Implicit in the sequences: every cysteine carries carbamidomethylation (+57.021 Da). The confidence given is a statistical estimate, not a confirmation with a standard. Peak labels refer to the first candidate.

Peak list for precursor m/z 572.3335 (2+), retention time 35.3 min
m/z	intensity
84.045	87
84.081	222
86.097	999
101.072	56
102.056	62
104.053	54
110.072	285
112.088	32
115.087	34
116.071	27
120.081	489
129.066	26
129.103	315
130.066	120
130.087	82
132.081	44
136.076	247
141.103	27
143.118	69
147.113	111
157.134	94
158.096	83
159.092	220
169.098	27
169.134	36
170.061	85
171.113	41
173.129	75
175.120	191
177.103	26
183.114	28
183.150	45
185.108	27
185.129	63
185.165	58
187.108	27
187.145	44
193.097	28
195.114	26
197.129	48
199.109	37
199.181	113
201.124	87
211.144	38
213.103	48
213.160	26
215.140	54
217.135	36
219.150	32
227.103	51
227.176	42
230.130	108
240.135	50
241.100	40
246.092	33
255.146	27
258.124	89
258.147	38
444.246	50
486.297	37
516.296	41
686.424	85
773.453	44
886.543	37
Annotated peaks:
immonium L/I 86.097
immonium R-NH3 112.088
immonium W 159.092
y1 175.120
a2 230.130
b2 258.124
y6 686.424
y7 773.453
y8 886.543
Proposed peptide: WALSPSTILR - high
PTMs: none
Formula: C53H86N14O14
Calculated mass: 1142.6448 Da
Share of listed intensity explained: 31%
Bond coverage: 4 of 9
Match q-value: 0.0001
Protein: Protein-arginine deiminase (PADI2, H0VEQ3)
Taxon: Cavia porcellus
Observed mass: 1142.652 Da
Residues the ladder does not order: W1-A2, P5-L9

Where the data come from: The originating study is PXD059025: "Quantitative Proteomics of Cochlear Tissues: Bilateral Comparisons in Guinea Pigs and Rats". The study's record names Rattus norvegicus and Cavia porcellus. Sample details: run type: fraction series; material: cochlea (whole tissue); health: healthy; extract: SDS-PAGE in-gel trypsin digest; fraction: gel slice 4. Proteolysis was carried out with trypsin. Acquired on Q Exactive with HCD.